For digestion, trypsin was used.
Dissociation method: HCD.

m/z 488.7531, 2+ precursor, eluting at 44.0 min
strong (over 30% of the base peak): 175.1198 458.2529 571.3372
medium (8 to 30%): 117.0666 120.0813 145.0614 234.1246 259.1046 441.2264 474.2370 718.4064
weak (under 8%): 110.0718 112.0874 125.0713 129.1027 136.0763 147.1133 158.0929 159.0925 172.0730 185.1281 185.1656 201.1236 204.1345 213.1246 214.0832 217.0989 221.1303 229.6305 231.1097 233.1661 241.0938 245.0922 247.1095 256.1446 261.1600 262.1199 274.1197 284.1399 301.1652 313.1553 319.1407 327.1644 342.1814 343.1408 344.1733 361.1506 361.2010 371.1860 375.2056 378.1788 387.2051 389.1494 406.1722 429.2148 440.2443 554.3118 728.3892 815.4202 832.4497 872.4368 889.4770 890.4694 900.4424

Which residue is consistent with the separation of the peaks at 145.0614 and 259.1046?
The gap is 114.0432, which matches asparagine (N), residue mass 114.0429.

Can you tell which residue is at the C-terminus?
Arginine, i.e. R.

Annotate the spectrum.
ion	m/z
y(1)	175.12
y(2)	361.20
y(3)	458.25
y(4)	571.34
y(5)	718.41
y(6)	832.45
y(7)	889.48
b(2)	145.06
b(3)	259.10
b(4)	406.17
y(1)-NH3	158.09
y(2)-NH3	344.17
y(3)-H2O	440.24
y(3)-NH3	441.23
y(4)-NH3	554.31
y(6)-NH3	815.42
y(7)-NH3	872.44
b(3)-H2O	241.09
b(4)-NH3	389.15
a(2)	117.07
a(3)	231.11
a(4)	378.18
internal GN	172.07
internal FL-CO	233.17
internal NF-CO	234.12
internal PW-CO	256.14
internal FL	261.16
internal NF	262.12
internal PW	284.14
internal GNF	319.14
internal NFL	375.21
R-NH3 immonium	112.09
F immonium	120.08
W immonium	159.09

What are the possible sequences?
SGNFLPWR 0.99